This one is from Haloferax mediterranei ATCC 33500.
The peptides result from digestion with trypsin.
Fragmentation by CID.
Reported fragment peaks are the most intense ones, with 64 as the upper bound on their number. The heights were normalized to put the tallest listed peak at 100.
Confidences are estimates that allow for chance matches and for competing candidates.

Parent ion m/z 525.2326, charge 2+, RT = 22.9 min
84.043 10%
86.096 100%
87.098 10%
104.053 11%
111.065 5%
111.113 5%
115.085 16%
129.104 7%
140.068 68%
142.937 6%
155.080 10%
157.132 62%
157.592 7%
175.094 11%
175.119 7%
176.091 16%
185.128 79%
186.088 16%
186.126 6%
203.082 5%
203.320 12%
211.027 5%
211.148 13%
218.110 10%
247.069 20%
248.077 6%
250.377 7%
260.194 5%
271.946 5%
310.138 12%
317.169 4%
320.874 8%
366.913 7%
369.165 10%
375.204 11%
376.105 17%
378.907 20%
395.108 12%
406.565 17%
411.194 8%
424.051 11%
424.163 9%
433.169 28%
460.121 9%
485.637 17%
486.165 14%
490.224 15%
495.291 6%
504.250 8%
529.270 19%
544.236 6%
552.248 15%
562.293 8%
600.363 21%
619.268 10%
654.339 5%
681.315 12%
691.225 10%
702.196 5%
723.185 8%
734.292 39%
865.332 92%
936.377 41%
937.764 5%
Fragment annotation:
84.043 Imm-E-H2O
86.096 Imm-L/I
87.098 Imm-L/I iso1
104.053 Imm-M
157.132 a2
175.119 y1
185.128 b2
203.082 int AM
310.138 y5++
375.204 y3
424.163 y7-H2O++
433.169 y7++
490.224 y4
619.268 y5
734.292 y6
865.332 y7
936.377 y8
Candidate: IAMDEDEAR - 0.99
Mods: none; Theoretical neutral mass: 1048.4495 Da; Precursor mass error: +1.1 ppm; Share of listed intensity explained: 50%; Backbone bonds with an ion: 7 of 8; Protein: Succinate--CoA ligase [ADP-forming] subunit beta (sucC, I3R7E5); Position in protein: 61-69; Taxon: Haloferax mediterranei; Precursor neutral mass: 1048.451 Da